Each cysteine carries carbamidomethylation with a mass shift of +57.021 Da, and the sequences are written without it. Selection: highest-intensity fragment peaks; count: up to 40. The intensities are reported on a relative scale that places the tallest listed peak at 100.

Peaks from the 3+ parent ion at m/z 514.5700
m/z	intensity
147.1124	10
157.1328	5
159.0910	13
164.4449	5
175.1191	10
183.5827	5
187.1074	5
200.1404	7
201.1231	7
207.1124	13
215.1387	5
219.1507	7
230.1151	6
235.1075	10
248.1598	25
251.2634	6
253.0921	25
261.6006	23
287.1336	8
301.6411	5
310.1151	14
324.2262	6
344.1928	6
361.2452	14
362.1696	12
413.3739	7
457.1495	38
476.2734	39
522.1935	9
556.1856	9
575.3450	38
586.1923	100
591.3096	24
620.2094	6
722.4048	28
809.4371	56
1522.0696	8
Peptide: HDGM[+15.9949]EFSFVDLTK
Probability correct: 0.99
Molecular formula: C68H100N16O23S
Explained intensity: 71%
Bonds covered: 11 of 12
Source protein: Cystathionine gamma-synthase (B9G79_00685, A0A1Z3ND33)
Residues: 115-127
Precursor neutral mass: 1540.688 Da
Residues the ladder does not order: H1-D2
Annotated peaks: y1 at 147.11, int FS-CO at 207.11, int LT at 215.14, int FS at 235.11, y2 at 248.16, b2 at 253.09, b3 at 310.12, y3 at 361.25, int FVD at 362.17, b4 at 457.15, y4 at 476.27, b5-CH4SO at 522.19, y5 at 575.35, b5 at 586.19, y6 at 722.40, y7 at 809.44

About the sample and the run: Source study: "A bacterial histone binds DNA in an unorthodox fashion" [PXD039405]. Sample details: organism: Bdellovibrio bacteriovorus; material: cells; extract: whole cell extract; method: Q Exactive, HCD, 120 min gradient. Enzyme: trypsin. For these spectra the fragmentation method was HCD.